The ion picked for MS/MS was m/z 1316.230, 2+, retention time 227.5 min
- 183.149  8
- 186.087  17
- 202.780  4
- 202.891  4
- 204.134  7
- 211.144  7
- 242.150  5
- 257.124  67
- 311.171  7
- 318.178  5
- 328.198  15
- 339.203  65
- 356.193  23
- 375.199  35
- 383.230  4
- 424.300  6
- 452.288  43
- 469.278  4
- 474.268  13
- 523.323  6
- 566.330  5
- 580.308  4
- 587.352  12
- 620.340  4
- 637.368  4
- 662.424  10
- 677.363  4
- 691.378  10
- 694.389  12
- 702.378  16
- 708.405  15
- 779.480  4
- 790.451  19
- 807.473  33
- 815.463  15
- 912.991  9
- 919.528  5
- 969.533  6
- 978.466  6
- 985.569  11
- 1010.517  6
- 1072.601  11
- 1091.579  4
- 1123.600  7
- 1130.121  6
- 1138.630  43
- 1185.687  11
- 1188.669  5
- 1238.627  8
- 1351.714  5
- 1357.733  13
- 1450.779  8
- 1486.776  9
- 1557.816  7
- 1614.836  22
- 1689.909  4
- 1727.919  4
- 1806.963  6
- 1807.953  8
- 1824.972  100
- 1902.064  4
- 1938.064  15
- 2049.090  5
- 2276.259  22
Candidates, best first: none found

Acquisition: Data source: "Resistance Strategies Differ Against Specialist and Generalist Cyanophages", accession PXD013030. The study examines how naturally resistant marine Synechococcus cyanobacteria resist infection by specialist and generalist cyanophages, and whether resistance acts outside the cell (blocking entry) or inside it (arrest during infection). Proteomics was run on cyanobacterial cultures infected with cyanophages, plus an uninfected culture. Recorded for this sample: organism: Synechococcus; treatment: cyanophage infection. Proteins were digested with trypsin. Fragmentation was carried out by HCD, with Q Exactive as the instrument.